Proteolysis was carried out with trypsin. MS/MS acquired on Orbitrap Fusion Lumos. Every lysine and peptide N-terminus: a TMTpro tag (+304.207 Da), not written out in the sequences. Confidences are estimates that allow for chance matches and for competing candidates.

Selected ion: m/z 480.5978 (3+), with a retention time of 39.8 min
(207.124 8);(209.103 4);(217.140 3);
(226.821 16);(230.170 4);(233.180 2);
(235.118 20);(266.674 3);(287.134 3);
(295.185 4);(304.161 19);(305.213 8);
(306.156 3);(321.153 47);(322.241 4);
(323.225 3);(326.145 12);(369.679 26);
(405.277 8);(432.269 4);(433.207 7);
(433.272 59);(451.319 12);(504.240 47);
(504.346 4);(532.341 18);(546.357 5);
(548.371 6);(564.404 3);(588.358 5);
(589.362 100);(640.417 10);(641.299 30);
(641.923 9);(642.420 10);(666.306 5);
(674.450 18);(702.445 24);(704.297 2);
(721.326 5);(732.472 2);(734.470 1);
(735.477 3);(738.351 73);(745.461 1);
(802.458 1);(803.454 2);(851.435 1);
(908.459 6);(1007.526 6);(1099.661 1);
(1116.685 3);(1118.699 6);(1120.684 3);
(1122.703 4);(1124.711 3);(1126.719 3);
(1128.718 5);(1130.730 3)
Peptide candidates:
1. QVGIPHAEER [0.90]
Modified residues: only the fixed ones; Intensity explained: 77%; Protein match: ABC-type dipeptide transport system, ATPase component (dppD, Q6MNM5); Protein's organism: Bdellovibrio bacteriovorus; Measured neutral mass: 1438.772 Da; Stretches of unproven order: E9-R10
Ions assigned:
589.362: b_3
738.351: y_6
433.272: b_1
321.153: y_5(2+)
504.240: y_4
641.299: y_5
369.679: y_6(2+)
702.445: b_4
235.118: int. PH
304.161: y_2
674.450: a_4
532.341: b_2
207.124: int. PH-CO
405.277: a_1
305.213: cleaved tag
433.207: y_3
908.459: y_8
1007.526: y_9
721.326: y_6-NH3
504.346: a_2
209.103: int. HA
287.134: y_2-NH3
306.156: int. PHA
851.435: y_7